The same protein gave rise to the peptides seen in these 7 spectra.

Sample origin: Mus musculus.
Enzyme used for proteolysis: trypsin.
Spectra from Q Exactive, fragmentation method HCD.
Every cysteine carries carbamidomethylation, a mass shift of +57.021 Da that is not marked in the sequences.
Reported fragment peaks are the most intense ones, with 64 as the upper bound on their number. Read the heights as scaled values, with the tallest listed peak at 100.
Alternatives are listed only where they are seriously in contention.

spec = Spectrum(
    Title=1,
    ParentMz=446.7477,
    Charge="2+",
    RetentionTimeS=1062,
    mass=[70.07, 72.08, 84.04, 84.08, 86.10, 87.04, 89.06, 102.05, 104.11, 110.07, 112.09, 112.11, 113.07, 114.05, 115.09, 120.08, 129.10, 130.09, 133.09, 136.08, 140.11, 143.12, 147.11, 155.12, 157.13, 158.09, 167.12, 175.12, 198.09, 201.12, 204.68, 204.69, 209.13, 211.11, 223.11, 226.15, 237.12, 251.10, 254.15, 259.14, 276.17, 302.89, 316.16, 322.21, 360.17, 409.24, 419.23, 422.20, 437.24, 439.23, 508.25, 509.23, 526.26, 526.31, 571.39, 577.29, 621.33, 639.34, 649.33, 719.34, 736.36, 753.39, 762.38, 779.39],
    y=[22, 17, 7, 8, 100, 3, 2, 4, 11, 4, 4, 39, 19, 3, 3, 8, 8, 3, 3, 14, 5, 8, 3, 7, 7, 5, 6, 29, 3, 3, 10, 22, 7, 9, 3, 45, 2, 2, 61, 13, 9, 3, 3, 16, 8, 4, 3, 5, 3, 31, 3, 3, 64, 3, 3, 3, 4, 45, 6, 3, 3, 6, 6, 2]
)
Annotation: 175.12 y1 +R, 276.17 y2 +T, 439.23 y3 +Y, 526.26 y4 +S, 639.34 y5 +I, 753.39 y6 +N, 140.11 b1 +(+26.02)-L, 254.15 b2 +N, 158.09 y1-NH3, 259.14 y2-NH3, 422.20 y3-NH3, 508.25 y4-H2O, 509.23 y4-NH3, 621.33 y5-H2O, 736.36 y6-NH3, 237.12 b2-NH3, 437.24 b4-NH3, 112.11 a1, 226.15 a2, 201.12 IS internal, 223.11 SY-CO internal, 251.10 SY internal, 86.10 Imm-L/I, 112.09 Imm-R-NH3, 136.08 Imm-Y
Suggested sequence: (+26.02)-LNISYTR, probability 85%

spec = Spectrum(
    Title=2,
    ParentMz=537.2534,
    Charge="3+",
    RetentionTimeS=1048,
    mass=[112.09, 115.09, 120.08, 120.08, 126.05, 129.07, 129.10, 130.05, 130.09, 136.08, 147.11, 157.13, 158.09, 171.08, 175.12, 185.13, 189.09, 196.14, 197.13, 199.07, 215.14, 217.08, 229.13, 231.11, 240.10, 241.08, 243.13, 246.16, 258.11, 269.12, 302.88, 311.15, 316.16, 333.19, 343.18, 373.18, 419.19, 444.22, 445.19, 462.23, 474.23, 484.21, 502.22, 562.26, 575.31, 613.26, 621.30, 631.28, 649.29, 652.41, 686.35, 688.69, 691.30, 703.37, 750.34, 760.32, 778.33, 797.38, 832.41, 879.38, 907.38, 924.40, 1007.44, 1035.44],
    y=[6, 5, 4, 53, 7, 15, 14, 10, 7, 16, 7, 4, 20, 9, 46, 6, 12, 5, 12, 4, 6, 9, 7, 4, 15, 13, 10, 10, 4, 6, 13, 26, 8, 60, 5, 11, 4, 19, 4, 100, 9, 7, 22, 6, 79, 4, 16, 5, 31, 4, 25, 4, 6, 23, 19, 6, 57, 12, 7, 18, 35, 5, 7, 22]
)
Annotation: 175.12 y1 +R, 246.16 y2 +A, 333.19 y3 +S, 462.23 y4 +E, 575.31 y5 +L, 703.37 y6 +Q, 832.41 y7 +E, 217.08 b2 +SE, 373.18 b3 +R, 502.22 b4 +E, 649.29 b5 +F, 778.33 b6 +Q(+0.98), 907.38 b7 +E, 1035.44 b8 +Q, 158.09 y1-NH3, 229.13 y2-NH3, 316.16 y3-NH3, 444.22 y4-H2O, 686.35 y6-NH3, 343.18 y6-H2O 2+, 199.07 b2-H2O, 484.21 b4-H2O, 631.28 b5-H2O, 760.32 b6-H2O, 445.19 b7-H2O 2+, 189.09 a2, 474.23 a4, 621.30 a5, 750.34 a6, 879.38 a7, 1007.44 a8, 215.14 LE-CO internal, 240.10 EQ-H2O internal, 243.13 LE internal, 258.11 EQ internal, 562.26 EREF internal, 112.09 Imm-R-NH3, 120.08 Imm-F
Suggested sequence: SEREFQ(+0.98)EQLESAR, probability 99%

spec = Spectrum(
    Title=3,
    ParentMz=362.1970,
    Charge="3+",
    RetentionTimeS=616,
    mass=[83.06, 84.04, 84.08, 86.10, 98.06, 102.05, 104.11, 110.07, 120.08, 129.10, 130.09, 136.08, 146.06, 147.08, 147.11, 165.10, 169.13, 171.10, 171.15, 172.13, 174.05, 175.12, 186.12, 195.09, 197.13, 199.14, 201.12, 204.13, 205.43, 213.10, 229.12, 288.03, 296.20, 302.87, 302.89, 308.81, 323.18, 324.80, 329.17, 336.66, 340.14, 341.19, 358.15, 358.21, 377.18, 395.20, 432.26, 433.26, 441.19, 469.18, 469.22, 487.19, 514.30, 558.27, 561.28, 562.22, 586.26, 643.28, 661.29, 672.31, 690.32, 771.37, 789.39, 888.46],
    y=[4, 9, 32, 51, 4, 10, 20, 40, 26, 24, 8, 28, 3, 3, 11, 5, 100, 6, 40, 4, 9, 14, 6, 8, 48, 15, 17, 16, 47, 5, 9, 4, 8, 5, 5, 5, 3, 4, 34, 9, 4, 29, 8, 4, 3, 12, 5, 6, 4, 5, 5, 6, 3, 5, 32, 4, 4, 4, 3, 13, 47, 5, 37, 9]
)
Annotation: 147.11 y1 +K, 204.13 y2 +G, 341.19 y3 +H, 171.10 y3 2+, 561.28 y5 +GY, 690.32 y6 +E, 789.39 y7 +V, 395.20 y7 2+, 888.46 y8 +V, 329.17 y9 3+ +P, 197.13 b2 +VP, 296.20 b3 +V, 129.10 y1-H2O, 130.09 y1-NH3, 186.12 y2-H2O, 323.18 y3-H2O, 672.31 y6-H2O, 336.66 y6-H2O 2+, 771.37 y7-H2O, 169.13 a2, 171.15 VV-CO internal, 195.09 HG internal, 199.14 VV internal, 201.12 VE-CO internal, 229.12 VE internal, 358.15 GYH internal, 487.19 EGYH internal, 84.04 Imm-E-H2O, 84.08 Imm-K-NH3, 102.05 Imm-E, 110.07 Imm-H, 136.08 Imm-Y
Suggested sequence: VPVVEGYHGK, probability 99%

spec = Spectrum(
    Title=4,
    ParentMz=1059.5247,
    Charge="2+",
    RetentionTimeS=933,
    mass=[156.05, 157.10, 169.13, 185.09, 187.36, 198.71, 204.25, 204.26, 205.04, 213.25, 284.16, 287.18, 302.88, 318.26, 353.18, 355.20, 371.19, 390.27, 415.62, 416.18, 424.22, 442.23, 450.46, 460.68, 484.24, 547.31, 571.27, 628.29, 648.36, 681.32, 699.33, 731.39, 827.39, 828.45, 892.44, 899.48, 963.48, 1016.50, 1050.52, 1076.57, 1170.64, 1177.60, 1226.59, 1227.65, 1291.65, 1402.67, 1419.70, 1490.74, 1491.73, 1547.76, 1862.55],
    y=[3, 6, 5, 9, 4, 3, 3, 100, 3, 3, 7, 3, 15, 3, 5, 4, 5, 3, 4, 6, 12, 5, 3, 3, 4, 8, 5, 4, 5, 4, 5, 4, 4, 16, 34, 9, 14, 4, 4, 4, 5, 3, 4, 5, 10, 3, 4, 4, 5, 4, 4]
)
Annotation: 547.31 y5, 648.36 y6 +T, 892.44 y8 +PM(+15.99), 963.48 y9 +A, 1076.57 y10 +I, 1177.60 y11 +T, 1291.65 y13 +GG, 1419.70 y14 +Q, 1490.74 y15 +A, 1547.76 y16 +G, 185.09 b2 +SP, 284.16 b3 +V, 371.19 b4 +S, 442.23 b5 +A, 571.27 b6 +E, 628.29 b7 +G, 699.33 b8 +A, 827.39 b9 +Q, 1226.59 b14, 731.39 y7-CH4SO, 828.45 y8-CH4SO, 899.48 y9-CH4SO, 1170.64 y12-CH4SO, 1402.67 y14-NH3, 353.18 b4-H2O, 424.22 b5-H2O, 681.32 b8-H2O, 157.10 a2, 1050.52 precursor-H2O 2+, 355.20 PVSA internal, 484.24 PVSAE internal, 1491.73 y15 13C
Suggested sequence: SPVSAEGAQGGTIAPM(+15.99)TGTIEK, probability 98%

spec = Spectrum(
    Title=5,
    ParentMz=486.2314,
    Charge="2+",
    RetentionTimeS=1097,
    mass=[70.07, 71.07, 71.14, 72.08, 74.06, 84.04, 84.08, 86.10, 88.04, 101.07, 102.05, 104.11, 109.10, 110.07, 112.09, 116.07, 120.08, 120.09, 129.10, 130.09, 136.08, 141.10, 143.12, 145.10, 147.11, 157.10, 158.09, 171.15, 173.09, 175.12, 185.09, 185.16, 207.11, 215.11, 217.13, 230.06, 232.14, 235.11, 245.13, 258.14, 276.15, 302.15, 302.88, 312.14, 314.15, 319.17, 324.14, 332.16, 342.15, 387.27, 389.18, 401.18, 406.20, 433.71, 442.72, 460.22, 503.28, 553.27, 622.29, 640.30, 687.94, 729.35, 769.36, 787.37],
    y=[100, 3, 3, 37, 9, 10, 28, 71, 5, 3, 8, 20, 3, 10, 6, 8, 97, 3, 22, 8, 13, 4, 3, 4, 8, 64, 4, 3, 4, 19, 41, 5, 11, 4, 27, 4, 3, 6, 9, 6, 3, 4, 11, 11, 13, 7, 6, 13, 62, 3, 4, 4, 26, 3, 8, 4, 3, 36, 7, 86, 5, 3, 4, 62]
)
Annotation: 175.12 y1 +R, 232.14 y2 +G, 319.17 y3 +S, 406.20 y4 +S, 553.27 y5 +F, 640.30 y6 +S, 787.37 y7 +F, 442.72 y8 2+ +P, 185.09 b2 +SP, 332.16 b3 +F, 158.09 y1-NH3, 215.11 y2-NH3, 302.15 y3-NH3, 389.18 y4-NH3, 622.29 y6-H2O, 769.36 y7-H2O, 433.71 y8-H2O 2+, 314.15 b3-H2O, 401.18 b4-H2O, 157.10 a2, 207.11 FS-CO internal, 217.13 PF-CO internal, 235.11 FS internal, 245.13 PF internal, 70.07 Imm-P, 112.09 Imm-R-NH3, 120.08 Imm-F
Suggested sequence: SPFSFSSGR, probability 99%

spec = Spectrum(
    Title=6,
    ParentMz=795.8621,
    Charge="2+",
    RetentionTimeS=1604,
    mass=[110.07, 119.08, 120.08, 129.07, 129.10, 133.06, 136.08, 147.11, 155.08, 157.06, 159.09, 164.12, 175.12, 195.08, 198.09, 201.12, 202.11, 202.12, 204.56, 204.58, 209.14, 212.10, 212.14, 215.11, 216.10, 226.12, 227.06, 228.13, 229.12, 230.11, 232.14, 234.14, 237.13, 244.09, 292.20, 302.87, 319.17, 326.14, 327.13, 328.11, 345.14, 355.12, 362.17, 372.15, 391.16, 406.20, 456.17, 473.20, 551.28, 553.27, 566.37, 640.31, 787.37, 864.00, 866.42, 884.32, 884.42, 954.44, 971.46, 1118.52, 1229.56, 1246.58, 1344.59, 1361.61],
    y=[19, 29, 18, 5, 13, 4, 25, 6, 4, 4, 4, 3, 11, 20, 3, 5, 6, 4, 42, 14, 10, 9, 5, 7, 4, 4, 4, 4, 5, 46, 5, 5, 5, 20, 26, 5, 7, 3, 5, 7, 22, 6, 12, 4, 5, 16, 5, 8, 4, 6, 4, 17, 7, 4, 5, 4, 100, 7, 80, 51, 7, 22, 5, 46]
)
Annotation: 175.12 y1 +R, 232.14 y2 +G, 319.17 y3 +S, 406.20 y4 +S, 553.27 y5 +F, 640.31 y6 +S, 787.37 y7 +F, 884.42 y8 +P, 971.46 y9 +S, 1118.52 y10 +F, 1246.58 y11 +Q, 1361.61 y12 +D, 230.11 b2 +TQ, 345.14 b3 +D, 473.20 b4 +Q, 215.11 y2-NH3, 866.42 y8-H2O, 1229.56 y11-NH3, 1344.59 y12-NH3, 212.10 b2-H2O, 327.13 b3-H2O, 328.11 b3-NH3, 456.17 b4-NH3, 202.12 a2, 216.10 QD-CO internal, 244.09 QD internal, 372.15 QDQ internal, 391.16 DQF internal, 120.08 Imm-F
Suggested sequence: TQDQFSPFSFSSGR, probability 99%

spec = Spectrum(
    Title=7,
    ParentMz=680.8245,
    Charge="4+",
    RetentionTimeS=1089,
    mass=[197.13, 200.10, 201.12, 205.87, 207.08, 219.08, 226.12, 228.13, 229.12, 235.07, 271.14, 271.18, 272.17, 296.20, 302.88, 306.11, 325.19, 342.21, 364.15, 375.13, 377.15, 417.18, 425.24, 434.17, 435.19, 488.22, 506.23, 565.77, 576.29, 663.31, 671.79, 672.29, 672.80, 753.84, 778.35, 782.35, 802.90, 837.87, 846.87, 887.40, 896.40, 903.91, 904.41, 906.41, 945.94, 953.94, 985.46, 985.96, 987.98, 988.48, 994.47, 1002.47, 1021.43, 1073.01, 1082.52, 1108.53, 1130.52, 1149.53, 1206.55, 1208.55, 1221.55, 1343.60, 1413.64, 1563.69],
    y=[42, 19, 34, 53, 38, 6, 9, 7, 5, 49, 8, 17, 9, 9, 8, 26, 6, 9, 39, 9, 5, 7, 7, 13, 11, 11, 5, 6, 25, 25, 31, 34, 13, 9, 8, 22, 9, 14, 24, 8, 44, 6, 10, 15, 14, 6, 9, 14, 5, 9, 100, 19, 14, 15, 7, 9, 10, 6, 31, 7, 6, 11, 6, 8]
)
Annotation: 576.29 y4, 778.35 y6 +SD, 906.41 y7 +Q, 1021.43 y8 +D, 1149.53 y9 +K, 1206.55 y10 +G, 1343.60 y11 +H, 753.84 y12 2+ +Y, 1563.69 y13 +G, 782.35 y13 2+, 846.87 y14 2+ +E, 896.40 y15 2+ +V, 945.94 y16 2+ +V, 994.47 y17 2+ +P, 663.31 y17 3+, 201.12 b2 +SI, 364.15 b3 +M(+31.99), 435.19 b4 +A, 506.23 b5 +A, 271.18 y2-NH3, 837.87 y14-H2O 2+, 887.40 y15-H2O 2+, 985.46 y17-H2O 2+, 417.18 b4-H2O, 488.22 b5-H2O, 197.13 VP internal, 200.10 AAG internal, 207.08 M(+31.99)A-CO internal, 228.13 AGV internal, 229.12 VE internal, 235.07 M(+31.99)A internal, 271.14 AAAG internal, 296.20 VPV internal, 306.11 M(+31.99)AA internal, 325.19 AGVP internal, 377.15 M(+31.99)AAA internal, 425.24 PVVE internal, 985.96 y17-H2O 2+ 13C
Suggested sequence: SIM(+31.99)AAAGVPVVEGYHGKDQSDQCLR, probability 90%

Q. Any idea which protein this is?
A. Methylcrotonoyl-CoA carboxylase subunit alpha, mitochondrial (Mccc1, Q99MR8).

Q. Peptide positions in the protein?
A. SIMAAAGVPVVEGYHGKDQSDQCLR (164-188), VPVVEGYHGK (171-180), SEREFQEQLESAR (216-228), TQDQFSPFSFSSGR (526-539), SPFSFSSGR (531-539), LNISYTR (541-547), SPVSAEGAQGGTIAPMTGTIEK (634-655).

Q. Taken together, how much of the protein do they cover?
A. Residues covered: 81; residues in the protein: 717; coverage: 11%.